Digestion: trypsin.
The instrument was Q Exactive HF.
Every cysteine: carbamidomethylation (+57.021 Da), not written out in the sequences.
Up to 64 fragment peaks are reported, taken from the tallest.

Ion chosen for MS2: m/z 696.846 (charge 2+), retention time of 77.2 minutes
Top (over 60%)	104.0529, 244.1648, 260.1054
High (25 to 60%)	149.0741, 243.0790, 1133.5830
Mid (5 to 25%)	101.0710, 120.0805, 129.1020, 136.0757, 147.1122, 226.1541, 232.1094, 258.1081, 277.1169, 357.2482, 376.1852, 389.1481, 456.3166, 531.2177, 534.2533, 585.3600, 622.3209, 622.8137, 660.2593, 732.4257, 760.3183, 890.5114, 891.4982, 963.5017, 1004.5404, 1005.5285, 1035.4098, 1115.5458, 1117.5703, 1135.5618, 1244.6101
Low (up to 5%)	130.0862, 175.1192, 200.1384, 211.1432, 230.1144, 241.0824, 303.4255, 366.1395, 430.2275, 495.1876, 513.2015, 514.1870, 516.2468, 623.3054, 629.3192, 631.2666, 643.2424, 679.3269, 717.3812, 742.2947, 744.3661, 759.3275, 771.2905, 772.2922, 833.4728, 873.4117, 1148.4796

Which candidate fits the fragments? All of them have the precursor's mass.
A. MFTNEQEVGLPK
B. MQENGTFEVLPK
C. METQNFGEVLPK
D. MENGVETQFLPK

B

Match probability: 99%
Assignments: y2 244.1648, Imm-M 104.0529, b2 260.1054, y10 1133.5830, b2-NH3 243.0790, y1-H2O 129.1020, y3 357.2482, y9 1004.5404, y1 147.1122, y2-H2O 226.1541, y11-H2O 2+ 622.3209, b3 389.1481, y11-NH3 1244.6101, y5 585.3600, y4 456.3166, y6 732.4257, int(FEV) 376.1852, Imm-F 120.0805, int(QE) 258.1081, int(FE) 277.1169, y11-NH3 2+ 622.8137, Imm-Q 101.0710, a2 232.1094, y7 833.4728, y1-NH3 130.0862, b6-H2O 643.2424, int(LP) 211.1432, int(QE-CO) 230.1144